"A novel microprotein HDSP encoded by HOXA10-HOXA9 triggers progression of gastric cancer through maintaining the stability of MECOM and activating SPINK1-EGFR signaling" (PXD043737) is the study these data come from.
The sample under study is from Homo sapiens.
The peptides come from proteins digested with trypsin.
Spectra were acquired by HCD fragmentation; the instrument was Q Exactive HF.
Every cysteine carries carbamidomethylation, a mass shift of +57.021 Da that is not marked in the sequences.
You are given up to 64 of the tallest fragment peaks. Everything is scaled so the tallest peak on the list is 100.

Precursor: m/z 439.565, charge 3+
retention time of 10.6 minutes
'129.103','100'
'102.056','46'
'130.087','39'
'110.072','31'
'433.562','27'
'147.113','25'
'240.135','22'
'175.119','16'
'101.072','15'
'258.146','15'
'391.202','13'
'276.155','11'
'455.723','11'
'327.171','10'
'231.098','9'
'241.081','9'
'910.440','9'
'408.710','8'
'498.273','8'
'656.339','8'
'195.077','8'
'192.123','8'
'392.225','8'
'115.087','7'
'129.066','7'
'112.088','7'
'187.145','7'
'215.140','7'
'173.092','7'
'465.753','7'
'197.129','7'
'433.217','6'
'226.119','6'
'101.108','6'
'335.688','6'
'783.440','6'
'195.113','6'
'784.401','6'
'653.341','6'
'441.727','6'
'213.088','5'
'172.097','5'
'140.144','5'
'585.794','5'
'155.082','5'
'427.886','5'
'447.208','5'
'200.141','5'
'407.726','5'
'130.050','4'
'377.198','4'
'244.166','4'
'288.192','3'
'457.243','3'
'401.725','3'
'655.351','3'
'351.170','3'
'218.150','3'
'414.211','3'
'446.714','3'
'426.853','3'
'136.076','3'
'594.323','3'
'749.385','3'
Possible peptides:
- EEKQRQELEK 0.99
Modified residues: none | Chemical formula: C54H93N17O21 | Matched intensity: 58% | Backbone bonds with an ion: 5 of 9 | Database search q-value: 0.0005 | Protein: Myosin-9 (MYH9, P35579) | Organism: Homo sapiens | Observed mass: 1315.673 Da
Interpreted peaks:
'129.103','100' y1-H2O
'102.056','46' a1
'130.087','39' y1-NH3
'110.072','31' n/a
'433.562','27' parent-H2O+++
'147.113','25' y1
'240.135','22' n/a
'175.119','16' n/a
'101.072','15' Imm-Q
'258.146','15' y2-H2O
'391.202','13' b6-H2O++
'276.155','11' y2
'455.723','11' b7-H2O++
'327.171','10' b5-H2O++
'231.098','9' a2
'241.081','9' b2-H2O
'910.440','9' b7-H2O
'408.710','8' n/a
'498.273','8' n/a
'656.339','8' n/a
'195.077','8' n/a
'192.123','8' n/a
'392.225','8' n/a
'115.087','7' n/a
'129.066','7' n/a
'112.088','7' Imm-R-NH3
'187.145','7' n/a
'215.140','7' n/a
'173.092','7' n/a
'465.753','7' y7++
'197.129','7' n/a
'433.217','6' n/a
'226.119','6' n/a
'101.108','6' Imm-K
'335.688','6' n/a
'783.440','6' n/a
'195.113','6' n/a
'784.401','6' n/a
'653.341','6' b5-H2O
'441.727','6' n/a
'213.088','5' n/a
'172.097','5' n/a
'140.144','5' n/a
'585.794','5' b9++
'155.082','5' n/a
'427.886','5' n/a
'447.208','5' n/a
'200.141','5' n/a
'407.726','5' n/a
'130.050','4' n/a
'377.198','4' n/a
'244.166','4' n/a
'288.192','3' n/a
'457.243','3' y7-NH3++
'401.725','3' y6++
'655.351','3' n/a
'351.170','3' n/a
'218.150','3' n/a
'414.211','3' internal-RQE
'446.714','3' n/a
'426.853','3' n/a
'136.076','3' n/a
'594.323','3' y9++
'749.385','3' n/a